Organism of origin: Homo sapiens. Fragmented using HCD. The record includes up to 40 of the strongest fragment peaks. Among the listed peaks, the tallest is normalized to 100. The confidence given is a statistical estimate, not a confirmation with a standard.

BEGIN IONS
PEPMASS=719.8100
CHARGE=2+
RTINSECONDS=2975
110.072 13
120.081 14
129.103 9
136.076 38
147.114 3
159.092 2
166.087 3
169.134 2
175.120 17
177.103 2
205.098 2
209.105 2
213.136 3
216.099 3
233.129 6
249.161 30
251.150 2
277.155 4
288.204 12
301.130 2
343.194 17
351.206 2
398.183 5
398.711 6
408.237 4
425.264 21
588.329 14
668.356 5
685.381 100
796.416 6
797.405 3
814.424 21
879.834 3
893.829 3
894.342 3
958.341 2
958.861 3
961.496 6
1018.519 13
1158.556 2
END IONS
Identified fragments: 175.120: y1 +R | 288.204: y2 +I | 425.264: y3 +H | 588.329: y4 +Y | 685.381: y5 +P | 343.194: y5²⁺ | 814.424: y6 +E | 961.496: y7 +F | 1018.519: y8 +G | 408.237: y3-NH3 | 668.356: y5-NH3 | 796.416: y6-H2O | 797.405: y6-NH3 | 398.711: y6-H2O²⁺ | 177.103: internal-GF-CO | 205.098: internal-GF | 251.150: internal-HI | 301.130: internal-YH | 398.183: internal-PYH | 110.072: imm(H) | 120.081: imm(F) | 136.076: imm(Y)
Best hit: [Carbamyl]-GC[Carbamidomethyl]C[Carbamidomethyl]GFEPYHIR
Assignment confidence: very strong
Mods: carbamylation on the N-terminus, carbamidomethylation on C2 and carbamidomethylation on C3 | Theoretical neutral mass: 1437.5918 Da | Bonds covered: 8 of 10 | Neutral mass: 1437.605 Da